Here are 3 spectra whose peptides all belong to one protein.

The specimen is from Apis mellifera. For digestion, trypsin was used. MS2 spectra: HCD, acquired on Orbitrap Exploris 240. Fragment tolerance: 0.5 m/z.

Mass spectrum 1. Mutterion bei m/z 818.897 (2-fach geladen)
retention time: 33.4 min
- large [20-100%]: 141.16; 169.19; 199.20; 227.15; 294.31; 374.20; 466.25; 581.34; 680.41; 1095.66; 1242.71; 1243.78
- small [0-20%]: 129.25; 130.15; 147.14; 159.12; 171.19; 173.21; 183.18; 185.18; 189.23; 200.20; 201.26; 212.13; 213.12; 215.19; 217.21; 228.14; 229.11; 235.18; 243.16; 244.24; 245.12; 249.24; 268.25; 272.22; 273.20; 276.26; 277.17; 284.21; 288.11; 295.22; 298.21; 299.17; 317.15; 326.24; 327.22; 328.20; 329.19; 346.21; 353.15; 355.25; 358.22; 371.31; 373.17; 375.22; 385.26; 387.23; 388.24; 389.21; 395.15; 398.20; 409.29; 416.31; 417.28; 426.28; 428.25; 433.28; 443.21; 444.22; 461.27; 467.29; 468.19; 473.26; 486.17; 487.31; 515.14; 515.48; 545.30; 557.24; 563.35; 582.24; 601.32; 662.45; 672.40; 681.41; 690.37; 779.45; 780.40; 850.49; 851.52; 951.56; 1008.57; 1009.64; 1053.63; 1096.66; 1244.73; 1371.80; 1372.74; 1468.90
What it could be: {"PAPEFSGTAVVDGDFK": "99%"}
Peak assignments: y1-H2O+ (129.25), a2+ (141.16), y1+ (147.14), b2+ (169.19), b3-NH3+ (249.24), y2-H2O+ (276.26), y2+ (294.31), b4+ (395.15), y3+ (409.29), y4+ (466.25), y4+ 13C (467.29), y5-H2O+ (563.35), y5+ (581.34), y5+ 13C (582.24), a6+ (601.32), y6-H2O+ (662.45), y6+ (680.41), y6+ 13C (681.41), y7+ (779.45), y7+ 13C (780.40), y8+ (850.49), y8+ 13C (851.52), y9+ (951.56), y10+ (1008.57), y10+ 13C (1009.64), y11+ (1095.66), y11+ 13C (1096.66), y12+ (1242.71), y13+ (1371.80), y13+ 13C (1372.74), y14+ (1468.90)

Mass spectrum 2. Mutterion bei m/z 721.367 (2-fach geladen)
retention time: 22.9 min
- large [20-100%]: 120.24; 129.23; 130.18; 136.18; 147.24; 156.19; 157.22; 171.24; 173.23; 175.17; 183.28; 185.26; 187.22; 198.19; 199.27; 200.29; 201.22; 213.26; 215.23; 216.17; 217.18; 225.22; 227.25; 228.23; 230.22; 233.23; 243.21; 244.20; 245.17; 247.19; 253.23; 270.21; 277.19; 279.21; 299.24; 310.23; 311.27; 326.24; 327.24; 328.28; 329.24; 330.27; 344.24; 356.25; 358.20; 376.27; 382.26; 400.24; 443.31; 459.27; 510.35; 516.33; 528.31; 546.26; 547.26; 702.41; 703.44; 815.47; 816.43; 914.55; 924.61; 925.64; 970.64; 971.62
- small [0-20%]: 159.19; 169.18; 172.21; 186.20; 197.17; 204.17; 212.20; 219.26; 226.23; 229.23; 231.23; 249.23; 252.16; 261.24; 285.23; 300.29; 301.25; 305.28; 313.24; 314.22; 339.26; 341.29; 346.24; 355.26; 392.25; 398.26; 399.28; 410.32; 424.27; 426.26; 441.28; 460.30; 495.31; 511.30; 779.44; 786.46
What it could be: {"ALNTQVIGVSTDSH": "99%"}
Peak assignments: y1+ (156.19), a2+ (157.22), b2+ (185.26), y2+ (243.21), b3+ (299.24), y3+ (358.20), b4-H2O+ (382.26), b4+ (400.24), y4-H2O+ (441.28), y4+ (459.27), b5-H2O+ (510.35), b5+ (528.31), y5+ (546.26), y5+ 13C (547.26), y7+ (702.41), y8+ (815.47), y8+ 13C (816.43), y9+ (914.55)

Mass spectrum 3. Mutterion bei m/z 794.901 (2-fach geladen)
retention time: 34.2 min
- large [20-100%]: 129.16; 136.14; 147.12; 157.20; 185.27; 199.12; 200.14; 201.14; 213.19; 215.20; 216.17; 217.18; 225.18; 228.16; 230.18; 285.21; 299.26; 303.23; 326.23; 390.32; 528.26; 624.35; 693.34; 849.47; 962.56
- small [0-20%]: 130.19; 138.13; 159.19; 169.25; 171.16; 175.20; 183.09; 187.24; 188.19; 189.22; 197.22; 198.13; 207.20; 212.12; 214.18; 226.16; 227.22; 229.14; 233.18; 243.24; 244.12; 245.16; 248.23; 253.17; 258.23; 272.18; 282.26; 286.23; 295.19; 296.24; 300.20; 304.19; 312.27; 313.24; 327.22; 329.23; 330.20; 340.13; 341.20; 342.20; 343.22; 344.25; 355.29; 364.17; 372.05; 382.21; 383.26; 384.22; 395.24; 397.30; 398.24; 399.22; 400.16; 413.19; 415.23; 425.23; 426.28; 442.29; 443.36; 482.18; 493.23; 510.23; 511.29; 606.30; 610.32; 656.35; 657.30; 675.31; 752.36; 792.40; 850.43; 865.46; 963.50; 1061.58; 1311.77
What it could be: {"ALNTQVIGVSTDSHF": "99%"}
Peak assignments: a2+ (157.20), b2+ (185.27), b3-NH3+ (282.26), y2-H2O+ (285.21), b3+ (299.26), y2+ (303.23), b4-H2O+ (382.21), y3+ (390.32), b4+ (400.16), y8++ (425.23), b5-NH3+ (511.29), b5+ (528.26), y5+ (606.30), b6-NH3+ (610.32), y6-H2O+ (675.31), y6+ (693.34), y7+ (792.40), y8+ (849.47), y8+ 13C (850.43), y9+ (962.56), y9+ 13C (963.50), y10+ (1061.58)

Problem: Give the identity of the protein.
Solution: thioredoxin-dependent peroxiredoxin (408540, A0A7M6UPE5).

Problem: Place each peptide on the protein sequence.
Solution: PAPEFSGTAVVDGDFK (54-69), ALNTQVIGVSTDSH (110-123), ALNTQVIGVSTDSHF (110-124).

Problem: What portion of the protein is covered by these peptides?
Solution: 31 of 242 residues covered (13%).